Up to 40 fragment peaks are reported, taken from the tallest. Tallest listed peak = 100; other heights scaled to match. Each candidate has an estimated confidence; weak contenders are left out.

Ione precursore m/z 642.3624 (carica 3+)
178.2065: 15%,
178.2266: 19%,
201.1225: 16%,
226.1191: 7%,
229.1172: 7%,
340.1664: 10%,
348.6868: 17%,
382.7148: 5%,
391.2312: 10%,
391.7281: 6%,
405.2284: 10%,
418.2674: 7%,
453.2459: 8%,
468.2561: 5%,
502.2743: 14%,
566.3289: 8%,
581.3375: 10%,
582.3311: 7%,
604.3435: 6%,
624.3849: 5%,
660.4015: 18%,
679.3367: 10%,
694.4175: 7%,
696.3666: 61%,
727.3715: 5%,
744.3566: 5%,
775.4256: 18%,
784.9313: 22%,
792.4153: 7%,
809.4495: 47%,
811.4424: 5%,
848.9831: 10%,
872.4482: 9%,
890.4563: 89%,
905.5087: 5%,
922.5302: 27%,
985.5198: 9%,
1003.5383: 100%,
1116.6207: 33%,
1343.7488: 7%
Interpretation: DLKPQNLLIDDK[GG]GTIK
Certainty: 99%
Molecular formula: C84H145N23O28 | Calculated monoisotopic mass: 1924.0629 Da | Precursor mass error: +1.3 ppm | Explained intensity: 82% | Organism: Homo sapiens | Residues the ladder does not order: D1-L2, P4-Q5, G13-K16
Fragment assignments:
| m/z | ion |
|---|---|
| 201.1225 | a(2) |
| 226.1191 | int(PQ) |
| 229.1172 | b(2) |
| 348.6868 | b(6)²⁺ |
| 405.2284 | b(7)²⁺ |
| 418.2674 | y(4) |
| 453.2459 | int(PQNL) |
| 468.2561 | int(KPQN) |
| 502.2743 | y(8)²⁺ |
| 566.3289 | int(PQNLL) |
| 660.4015 | y(5) |
| 679.3367 | b(6)-NH3 |
| 696.3666 | b(6) |
| 775.4256 | y(6) |
| 784.9313 | y(13)²⁺ |
| 792.4153 | b(7)-NH3 |
| 809.4495 | b(7) |
| 848.9831 | y(14)²⁺ |
| 872.4482 | y(7)-H2O |
| 890.4563 | y(7) |
| 922.5302 | b(8) |
| 985.5198 | y(8)-H2O |
| 1003.5383 | y(8) |
| 1116.6207 | y(9) |
| 1343.7488 | y(11) |

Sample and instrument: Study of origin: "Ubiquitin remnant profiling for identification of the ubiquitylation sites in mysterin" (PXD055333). Species: Homo sapiens. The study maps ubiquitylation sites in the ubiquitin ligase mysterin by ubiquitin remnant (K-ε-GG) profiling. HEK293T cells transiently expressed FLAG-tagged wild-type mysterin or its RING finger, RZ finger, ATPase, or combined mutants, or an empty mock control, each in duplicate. The sample: strain: HEK293T; material: cells; extract: K-ε-GG ubiquitin remnant peptide enrichment. Proteins were cut into peptides with trypsin. Fragment spectra were generated by HCD and measured on Orbitrap Fusion Lumos.